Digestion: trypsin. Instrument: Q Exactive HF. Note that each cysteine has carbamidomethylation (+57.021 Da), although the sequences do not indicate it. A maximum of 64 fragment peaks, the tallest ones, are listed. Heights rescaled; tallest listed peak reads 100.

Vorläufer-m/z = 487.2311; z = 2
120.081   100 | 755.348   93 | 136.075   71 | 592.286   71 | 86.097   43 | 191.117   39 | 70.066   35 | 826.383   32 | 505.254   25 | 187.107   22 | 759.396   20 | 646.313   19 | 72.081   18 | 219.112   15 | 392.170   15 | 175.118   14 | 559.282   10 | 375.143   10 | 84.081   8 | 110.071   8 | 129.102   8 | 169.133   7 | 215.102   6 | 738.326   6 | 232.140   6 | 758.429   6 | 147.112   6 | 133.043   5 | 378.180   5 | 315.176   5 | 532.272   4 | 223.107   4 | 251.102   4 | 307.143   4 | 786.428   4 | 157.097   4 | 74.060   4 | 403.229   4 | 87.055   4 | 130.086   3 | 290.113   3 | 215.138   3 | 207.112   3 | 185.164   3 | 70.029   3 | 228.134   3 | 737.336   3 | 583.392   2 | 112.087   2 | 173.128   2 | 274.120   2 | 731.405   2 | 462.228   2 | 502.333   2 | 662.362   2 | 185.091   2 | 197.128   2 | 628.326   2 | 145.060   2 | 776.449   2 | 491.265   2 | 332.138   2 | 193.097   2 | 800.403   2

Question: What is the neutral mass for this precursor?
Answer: Using (m/z − 1.00728) × 2, the mass is 972.448 Da.

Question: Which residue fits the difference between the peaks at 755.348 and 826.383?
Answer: A residue mass of 71.037, that of alanine (A), matches the observed gap of 71.035.

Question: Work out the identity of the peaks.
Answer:
175.118  y1 +R
232.140  y2 +G
392.170  y3 +C
505.254  y4 +I
592.286  y5 +S
755.348  y6 +Y
378.180  y6²⁺
826.383  y7 +A
219.112  b2 +FA
375.143  y3-NH3
737.336  y6-H2O
738.326  y6-NH3
191.117  a2
223.107  int YS-CO
251.102  int YS
274.120  int IC
86.097  imm. L/I
112.087  imm. R-NH3
120.081  imm. F
133.043  imm. C(cam)
136.075  imm. Y

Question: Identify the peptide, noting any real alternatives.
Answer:
#1 FAYSICGR (prob. 99%)
Further peaks fit a co-eluting peptide: DVLNEVER, 2+, precursor 487.25. Ions: b2 215.102, y3 403.229, y4 532.272, y5 646.313, y6 759.396